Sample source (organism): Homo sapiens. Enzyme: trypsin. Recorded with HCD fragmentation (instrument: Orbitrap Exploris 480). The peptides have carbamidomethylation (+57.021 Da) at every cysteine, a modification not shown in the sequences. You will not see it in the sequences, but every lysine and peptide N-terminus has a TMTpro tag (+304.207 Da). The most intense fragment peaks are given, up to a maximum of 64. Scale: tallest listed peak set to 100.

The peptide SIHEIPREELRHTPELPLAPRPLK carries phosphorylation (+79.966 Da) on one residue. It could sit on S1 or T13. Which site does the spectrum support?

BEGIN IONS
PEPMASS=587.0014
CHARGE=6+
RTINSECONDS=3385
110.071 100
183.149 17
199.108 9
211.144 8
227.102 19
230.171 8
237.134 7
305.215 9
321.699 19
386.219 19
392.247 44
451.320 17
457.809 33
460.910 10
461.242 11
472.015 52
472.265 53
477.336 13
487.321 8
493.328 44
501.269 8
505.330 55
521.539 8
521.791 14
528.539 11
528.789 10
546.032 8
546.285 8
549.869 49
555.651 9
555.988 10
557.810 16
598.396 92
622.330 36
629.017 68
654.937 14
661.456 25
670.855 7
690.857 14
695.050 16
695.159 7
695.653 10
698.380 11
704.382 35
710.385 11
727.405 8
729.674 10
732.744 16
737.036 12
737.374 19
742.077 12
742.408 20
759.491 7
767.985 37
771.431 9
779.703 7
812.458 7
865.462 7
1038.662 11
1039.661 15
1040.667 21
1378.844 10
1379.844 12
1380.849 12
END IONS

So it is T13: SIHEIPREELRHT[+79.9663]PELPLAPRPLK. When tested against b3^2+ at 321.699, b1 at 392.247 and b2 at 505.330, the placement at T13 holds and the placement at S1 does not.

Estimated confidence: confident
What each peak is: 110.071 -> imm(H), 183.149 -> int. IP-CO, 199.108 -> int. PE-CO, 211.144 -> int. IP, 227.102 -> int. PE, 305.215 -> intact tag, 321.699 -> b3^2+, 386.219 -> b4^2+, 392.247 -> b1, 451.320 -> y1, 457.809 -> y5^2+, 477.336 -> a2, 487.321 -> b2-H2O, 493.328 -> y6^2+, 505.330 -> b2, 521.791 -> y23^6+, 549.869 -> y7^2+, 555.651 -> b11^3+, 555.988 -> b11^3+ isotope, 598.396 -> y8^2+, 654.937 -> y9^2+, 661.456 -> y3, 698.380 -> b9^2+, 737.036 -> b15^3+, 737.374 -> b15^3+ isotope, 767.985 -> y11^2+, 771.431 -> b4